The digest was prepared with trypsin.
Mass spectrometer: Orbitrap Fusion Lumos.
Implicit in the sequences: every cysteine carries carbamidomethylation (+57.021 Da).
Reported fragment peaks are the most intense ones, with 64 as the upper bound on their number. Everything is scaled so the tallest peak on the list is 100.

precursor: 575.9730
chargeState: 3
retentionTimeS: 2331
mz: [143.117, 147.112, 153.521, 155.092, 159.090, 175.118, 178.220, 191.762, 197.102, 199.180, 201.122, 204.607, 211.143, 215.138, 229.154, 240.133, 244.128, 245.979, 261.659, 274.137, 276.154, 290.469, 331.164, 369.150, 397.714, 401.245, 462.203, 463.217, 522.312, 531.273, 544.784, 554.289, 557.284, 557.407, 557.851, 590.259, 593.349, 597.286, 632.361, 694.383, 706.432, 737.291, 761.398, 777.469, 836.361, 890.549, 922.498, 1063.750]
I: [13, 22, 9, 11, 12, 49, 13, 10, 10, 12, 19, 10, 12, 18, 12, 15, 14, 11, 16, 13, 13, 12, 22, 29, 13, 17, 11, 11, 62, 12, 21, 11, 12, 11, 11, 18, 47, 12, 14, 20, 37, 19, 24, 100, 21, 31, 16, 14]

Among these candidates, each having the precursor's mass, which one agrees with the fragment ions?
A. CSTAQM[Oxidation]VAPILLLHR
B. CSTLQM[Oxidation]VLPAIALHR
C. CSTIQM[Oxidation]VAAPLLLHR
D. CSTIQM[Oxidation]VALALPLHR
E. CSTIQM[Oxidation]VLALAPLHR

E, that is, CSTIQM[Oxidation]VLALAPLHR. Totals of matched b and y ions: 1 for A, 7 for B, 6 for C, 9 for D and 11 for E.

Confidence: 99%
Identified fragments: 175.118 = y1 | 211.143 = int. PL | 215.138 = int. TI | 261.659 = y4^2+ | 462.203 = b4 | 522.312 = y4 | 590.259 = b5 | 593.349 = y5 | 706.432 = y6 | 737.291 = b6 | 777.469 = y7 | 836.361 = b7 | 890.549 = y8